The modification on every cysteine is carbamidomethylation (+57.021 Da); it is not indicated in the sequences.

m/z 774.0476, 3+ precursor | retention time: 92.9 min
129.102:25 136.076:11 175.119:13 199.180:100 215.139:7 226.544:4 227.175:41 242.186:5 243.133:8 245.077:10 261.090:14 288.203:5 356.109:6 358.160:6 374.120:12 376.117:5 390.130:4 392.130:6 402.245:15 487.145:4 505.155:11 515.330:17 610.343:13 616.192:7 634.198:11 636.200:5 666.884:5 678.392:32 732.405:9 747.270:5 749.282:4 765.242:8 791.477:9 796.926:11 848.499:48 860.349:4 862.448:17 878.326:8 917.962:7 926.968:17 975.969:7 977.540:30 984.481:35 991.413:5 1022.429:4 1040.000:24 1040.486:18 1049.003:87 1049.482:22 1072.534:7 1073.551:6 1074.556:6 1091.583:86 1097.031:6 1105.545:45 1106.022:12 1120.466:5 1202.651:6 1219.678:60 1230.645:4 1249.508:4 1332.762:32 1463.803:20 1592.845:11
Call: MRESELEM[Oxidation]LLSEYSSIMKK - long shot, 35% or M[Oxidation]RESELEMLLSEYSSIMKK - long shot, 25%
Localization is not certain.
Precursor neutral mass: 2319.121 Da
Explained peaks for the first candidate: {"129.102": "y1-H2O", "136.076": "imm Y", "1022.429": "b8", "1072.534": "y9"}

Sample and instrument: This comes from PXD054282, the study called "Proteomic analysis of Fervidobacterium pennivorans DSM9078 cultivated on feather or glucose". Taxonomy: Fervidobacterium pennivorans DSM 9078. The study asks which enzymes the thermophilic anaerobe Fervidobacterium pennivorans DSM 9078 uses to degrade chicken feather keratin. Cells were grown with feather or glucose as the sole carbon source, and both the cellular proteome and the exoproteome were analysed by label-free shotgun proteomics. Sample details: strain: DSM 9078; genome: CP003260. Digestion protease: trypsin. Spectra were acquired on Orbitrap Exploris 480.